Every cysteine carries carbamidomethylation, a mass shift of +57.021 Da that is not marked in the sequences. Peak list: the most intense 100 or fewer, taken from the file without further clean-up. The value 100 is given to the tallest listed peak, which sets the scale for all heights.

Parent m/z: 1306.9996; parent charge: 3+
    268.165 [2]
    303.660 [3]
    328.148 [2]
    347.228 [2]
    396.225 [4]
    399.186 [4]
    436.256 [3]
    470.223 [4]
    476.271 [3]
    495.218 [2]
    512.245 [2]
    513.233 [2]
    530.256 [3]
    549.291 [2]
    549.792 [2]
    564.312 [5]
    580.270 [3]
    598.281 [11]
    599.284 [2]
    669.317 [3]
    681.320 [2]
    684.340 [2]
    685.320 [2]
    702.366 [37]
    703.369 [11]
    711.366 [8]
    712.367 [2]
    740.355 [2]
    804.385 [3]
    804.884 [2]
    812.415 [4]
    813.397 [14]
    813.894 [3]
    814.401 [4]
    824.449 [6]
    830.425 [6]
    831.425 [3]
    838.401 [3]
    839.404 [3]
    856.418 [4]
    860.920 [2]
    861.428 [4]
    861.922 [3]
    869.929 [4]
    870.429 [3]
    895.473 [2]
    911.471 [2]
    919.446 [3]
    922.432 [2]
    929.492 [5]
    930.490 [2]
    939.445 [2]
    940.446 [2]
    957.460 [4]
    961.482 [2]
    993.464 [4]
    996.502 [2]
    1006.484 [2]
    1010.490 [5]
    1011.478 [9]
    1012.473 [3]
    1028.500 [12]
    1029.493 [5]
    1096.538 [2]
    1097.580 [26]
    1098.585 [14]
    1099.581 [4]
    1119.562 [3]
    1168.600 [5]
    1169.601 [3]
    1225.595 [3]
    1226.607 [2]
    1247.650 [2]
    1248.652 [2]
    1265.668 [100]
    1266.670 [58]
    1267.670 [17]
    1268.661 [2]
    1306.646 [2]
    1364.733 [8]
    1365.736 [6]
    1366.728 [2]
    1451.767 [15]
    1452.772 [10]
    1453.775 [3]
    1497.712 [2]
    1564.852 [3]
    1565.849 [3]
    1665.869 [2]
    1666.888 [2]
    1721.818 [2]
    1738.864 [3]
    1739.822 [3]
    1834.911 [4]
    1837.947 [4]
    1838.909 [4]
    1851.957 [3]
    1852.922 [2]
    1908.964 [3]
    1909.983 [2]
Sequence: QKGDTPASATAPTEAAQIISAAGDTLSVPAPAVQPEESLK isolated at M+1 (high, 85%); another sequence or form (very low, 15%)
Matched intensity: 89% | Organism: Homo sapiens | Neutral mass: 3917.977 Da (M+1 peak) | Order not fixed by the main ion series: Q1-T5, P6-A9, P12-A16, S20-A21, G23-T25, P31-A32, P35-E36, S38-K40
Annotation: {"268.165": "internal VPA", "328.148": "internal PTE", "347.228": "y3", "396.225": "internal PAVQ", "399.186": "internal APTE", "436.256": "internal PAPAV", "470.223": "b10-H2O 2+", "476.271": "y4", "512.245": "b5-H2O", "513.233": "b5-NH3", "530.256": "b5", "549.291": "y10 2+", "549.792": "y10 2+ 13C", "564.312": "internal PAPAVQ", "598.281": "internal PTEAAQ", "599.284": "internal PTEAAQ 13C", "669.317": "b14-H2O 2+", "681.320": "b7-NH3", "702.366": "y6", "703.369": "y6 13C", "740.355": "b16-H2O 2+", "804.385": "b17-H2O 2+", "804.884": "b17-H2O 2+ 13C", "812.415": "y7-H2O", "813.397": "b17 2+", "813.894": "b17 2+ 13C", "814.401": "b17 2+ 13C2", "824.449": "y16-H2O 2+", "830.425": "y7", "831.425": "y7 13C", "838.401": "b9-H2O", "839.404": "b9-H2O 13C", "856.418": "b9", "860.920": "b18-H2O 2+", "861.428": "b18-NH3 2+", "869.929": "b18 2+", "870.429": "b18 2+ 13C", "911.471": "y8-H2O", "929.492": "y8", "930.490": "y8 13C", "939.445": "b10-H2O", "940.446": "b10-NH3", "957.460": "b10", "961.482": "b20-NH3 2+", "996.502": "b21-H2O 2+", "1010.490": "b11-H2O", "1011.478": "b11-NH3", "1012.473": "b11-NH3 13C", "1028.500": "b11", "1097.580": "y10", "1098.585": "y10 13C", "1099.581": "y10 13C2", "1168.600": "y11", "1169.601": "y11 13C", "1225.595": "b26-NH3 2+", "1247.650": "y12-H2O", "1248.652": "y12-NH3", "1265.668": "y12", "1266.670": "y12 13C", "1267.670": "y12 13C2", "1364.733": "y13", "1365.736": "y13 13C", "1366.728": "y13 13C2", "1451.767": "y14", "1452.772": "y14 13C", "1453.775": "y14 13C2", "1497.712": "b16", "1564.852": "y15", "1565.849": "y15 13C", "1721.818": "b18-NH3", "1738.864": "b18", "1834.911": "b19-NH3", "1837.947": "y18", "1851.957": "b19", "1908.964": "y19", "1909.983": "y19 13C"}

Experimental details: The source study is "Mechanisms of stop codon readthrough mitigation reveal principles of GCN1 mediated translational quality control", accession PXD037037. Species in the dataset: Caenorhabditis elegans and Homo sapiens. Proteolysis: trypsin. Acquisition details: instrument Q Exactive HF, fragmentation HCD.